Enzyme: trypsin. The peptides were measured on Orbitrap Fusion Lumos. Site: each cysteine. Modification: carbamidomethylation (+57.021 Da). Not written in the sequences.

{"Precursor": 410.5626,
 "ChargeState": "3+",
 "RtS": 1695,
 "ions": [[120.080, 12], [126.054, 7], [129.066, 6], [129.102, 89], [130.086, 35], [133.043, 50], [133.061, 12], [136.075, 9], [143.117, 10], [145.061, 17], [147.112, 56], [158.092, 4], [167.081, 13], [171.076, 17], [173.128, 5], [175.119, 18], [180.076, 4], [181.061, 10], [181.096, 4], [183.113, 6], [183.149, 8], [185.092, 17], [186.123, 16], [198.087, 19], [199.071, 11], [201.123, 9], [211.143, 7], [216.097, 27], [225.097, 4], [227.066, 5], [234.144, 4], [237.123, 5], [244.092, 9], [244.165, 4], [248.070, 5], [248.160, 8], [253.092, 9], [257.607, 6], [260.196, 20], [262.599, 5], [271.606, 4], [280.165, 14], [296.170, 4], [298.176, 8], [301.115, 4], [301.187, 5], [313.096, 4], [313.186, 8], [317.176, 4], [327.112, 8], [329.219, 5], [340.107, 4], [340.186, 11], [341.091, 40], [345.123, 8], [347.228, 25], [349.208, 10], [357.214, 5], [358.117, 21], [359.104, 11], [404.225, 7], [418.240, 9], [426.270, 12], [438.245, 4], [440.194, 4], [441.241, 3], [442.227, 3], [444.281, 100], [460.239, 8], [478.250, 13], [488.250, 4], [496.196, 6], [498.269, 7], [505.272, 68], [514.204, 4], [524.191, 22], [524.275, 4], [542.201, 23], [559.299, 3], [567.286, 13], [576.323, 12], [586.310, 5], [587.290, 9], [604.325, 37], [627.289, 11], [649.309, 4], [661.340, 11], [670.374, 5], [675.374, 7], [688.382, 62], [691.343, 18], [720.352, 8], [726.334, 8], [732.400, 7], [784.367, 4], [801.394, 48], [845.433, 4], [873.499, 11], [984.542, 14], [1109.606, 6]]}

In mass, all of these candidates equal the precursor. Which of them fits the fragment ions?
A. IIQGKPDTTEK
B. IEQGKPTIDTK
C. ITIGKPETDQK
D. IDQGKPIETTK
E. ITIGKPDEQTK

D fits best.

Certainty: almost certain
Matched peaks: y1-H2O (129.102), y6 (688.382), y1 (147.112), y1-NH3 (130.086), y9-NH3 (984.542), y4 (478.250), y8 (873.499), y3 (349.208), a2 (201.123), y2 (248.160), y4-H2O (460.239), y6-H2O (670.374), y5++ (296.170), b8++ (441.241)
Likely interfering peptide: SGAVSSGVR (2+), giving b2 (145.061), y1 (175.119), b3 (216.097), y4 (418.240), y5 (505.272), y7 (675.374), y8 (732.400)